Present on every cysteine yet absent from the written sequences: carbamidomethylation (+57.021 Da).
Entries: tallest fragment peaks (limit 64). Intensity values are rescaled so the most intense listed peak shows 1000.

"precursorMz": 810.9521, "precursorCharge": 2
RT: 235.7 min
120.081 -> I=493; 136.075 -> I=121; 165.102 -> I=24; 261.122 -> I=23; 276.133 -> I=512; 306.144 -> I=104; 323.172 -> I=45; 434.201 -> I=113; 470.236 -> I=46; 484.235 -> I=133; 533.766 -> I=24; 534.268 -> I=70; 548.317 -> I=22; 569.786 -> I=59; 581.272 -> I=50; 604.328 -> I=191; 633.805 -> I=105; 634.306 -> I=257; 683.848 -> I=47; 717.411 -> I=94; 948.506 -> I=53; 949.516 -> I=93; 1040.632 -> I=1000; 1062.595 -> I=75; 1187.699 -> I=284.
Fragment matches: 120.08: Imm-F; 276.13: int(FQ); 306.14: b3; 434.20: b4; 581.27: b5; 604.33: y6; 717.41: y7; 1040.63: y10; 1187.70: y11
Suggested sequence: SAFQFPLLIGSEALK, highly likely, 90%
Modifications: none
Molecular formula: C77H121N17O21
Bonds covered: 5 of 14
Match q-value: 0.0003
From protein: Retropepsin-like aspartic endopeptidase domain-containing protein (PP_2332, Q88KF8)
Protein positions: 137-151
Measured neutral mass: 1619.890 Da
Order not shown by the fragments: S1-F3, P6-L8, G10-K15

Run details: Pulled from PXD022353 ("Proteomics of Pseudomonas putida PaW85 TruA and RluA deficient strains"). The sample originates from Pseudomonas putida KT2440. Conditions of this sample: strain: PaW85 (KT2440 isogenic); material: whole cells; genotype: rluA deletion; medium: M9 glucose + casamino acids; time: mid-log phase. Protease: trypsin. Mass spectrometer: LTQ Orbitrap XL.